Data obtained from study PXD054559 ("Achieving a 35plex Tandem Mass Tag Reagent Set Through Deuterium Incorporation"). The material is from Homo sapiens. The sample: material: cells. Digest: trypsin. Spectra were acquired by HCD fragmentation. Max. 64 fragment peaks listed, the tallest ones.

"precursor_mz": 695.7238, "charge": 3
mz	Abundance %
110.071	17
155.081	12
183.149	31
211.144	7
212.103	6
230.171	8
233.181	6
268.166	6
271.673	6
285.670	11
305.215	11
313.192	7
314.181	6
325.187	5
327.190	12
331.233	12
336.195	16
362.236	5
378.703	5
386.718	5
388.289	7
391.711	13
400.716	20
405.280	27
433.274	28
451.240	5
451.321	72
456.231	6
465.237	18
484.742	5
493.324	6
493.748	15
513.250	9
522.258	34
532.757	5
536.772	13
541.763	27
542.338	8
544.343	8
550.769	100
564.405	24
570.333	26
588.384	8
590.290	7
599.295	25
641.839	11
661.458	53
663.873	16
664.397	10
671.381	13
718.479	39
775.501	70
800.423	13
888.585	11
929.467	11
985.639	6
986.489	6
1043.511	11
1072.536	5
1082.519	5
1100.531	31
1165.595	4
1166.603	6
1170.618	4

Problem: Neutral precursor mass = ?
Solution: In daltons, 2084.150, from (m/z − 1.00728) × 3.

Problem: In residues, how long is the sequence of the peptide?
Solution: Its length is 15 residues.

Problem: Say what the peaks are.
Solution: 550.769 -> b8++ | 451.321 -> y1+ | 775.501 -> y5+ | 661.458 -> y3+ | 718.479 -> y4+ | 522.258 -> b7++ | 183.149 -> int(PL-CO) | 1100.531 -> b8+ | 433.274 -> b1+ | 541.763 -> b8-H2O++ | 405.280 -> a1+ | 570.333 -> b2+ | 599.295 -> b9++ | 564.405 -> y2+ | 400.716 -> b4++ | 465.237 -> b5++ | 110.071 -> immonium H | 336.195 -> b3++ | 493.748 -> b6++ | 391.711 -> b4-H2O++ | 800.423 -> b4+ | 671.381 -> b3+ | 155.081 -> int(GP) | 331.233 -> y3++ | 327.190 -> b3-H2O++ | 888.585 -> y6+ | 305.215 -> cleaved tag | 285.670 -> b2++ | 1043.511 -> b7+ | 929.467 -> b5+ | 513.250 -> b7-H2O++ | 542.338 -> a2+ | 211.144 -> int(PL) | 590.290 -> b9-H2O++ | 268.166 -> int(GPL) | 212.103 -> int(GGP) | 456.231 -> b5-H2O++ | 986.489 -> b6+ | 985.639 -> y7+ | 493.324 -> y7++ | 484.742 -> b6-H2O++ | 325.187 -> int(GGPL) | 1072.536 -> a8+ | 1082.519 -> b8-H2O+

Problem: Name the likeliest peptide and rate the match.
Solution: [+304.2071]-QHTEEGGGPLGGPLK[+304.2071] (confident)

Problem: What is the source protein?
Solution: tRNA dimethylallyltransferase (TRIT1, Q9H3H1), residues 206 to 220.

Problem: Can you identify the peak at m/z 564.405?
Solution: The peak at m/z 564.405 belongs to y2+, i.e. the last 2 residues (LK), charge 1+.